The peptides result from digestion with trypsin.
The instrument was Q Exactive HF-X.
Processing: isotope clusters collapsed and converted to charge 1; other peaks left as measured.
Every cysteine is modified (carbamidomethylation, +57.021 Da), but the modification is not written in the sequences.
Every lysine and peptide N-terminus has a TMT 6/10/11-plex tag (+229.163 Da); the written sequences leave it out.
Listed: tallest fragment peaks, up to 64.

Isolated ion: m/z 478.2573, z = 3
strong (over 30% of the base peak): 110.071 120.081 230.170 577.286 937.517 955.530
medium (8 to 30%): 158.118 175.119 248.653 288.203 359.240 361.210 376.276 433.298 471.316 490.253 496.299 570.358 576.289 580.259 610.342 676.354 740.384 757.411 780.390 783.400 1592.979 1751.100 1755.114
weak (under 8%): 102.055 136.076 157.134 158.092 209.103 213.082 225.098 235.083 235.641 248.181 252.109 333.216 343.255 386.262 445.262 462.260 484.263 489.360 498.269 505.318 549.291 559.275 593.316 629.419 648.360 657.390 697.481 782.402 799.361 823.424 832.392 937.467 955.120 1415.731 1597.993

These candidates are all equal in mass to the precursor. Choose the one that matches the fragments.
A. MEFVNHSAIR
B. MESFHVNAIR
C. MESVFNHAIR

Candidate C.

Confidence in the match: 0.99
Labelled peaks: 102.06 Imm-E | 110.07 Imm-H | 120.08 Imm-F | 158.09 y1-NH3 | 175.12 y1 | 209.10 HA internal | 230.17 cleaved tag | 248.65 y4++ | 252.11 NH internal | 288.20 y2 | 333.22 a1 | 359.24 y3 | 361.21 b1 | 462.26 a2 | 490.25 b2 | 496.30 y4 | 549.29 a3 | 559.28 b3-H2O | 577.29 b3 | 593.32 y5-NH3 | 610.34 y5 | 648.36 a4 | 676.35 b4 | 740.38 y6-NH3 | 757.41 y6 | 823.42 b5 | 937.47 b6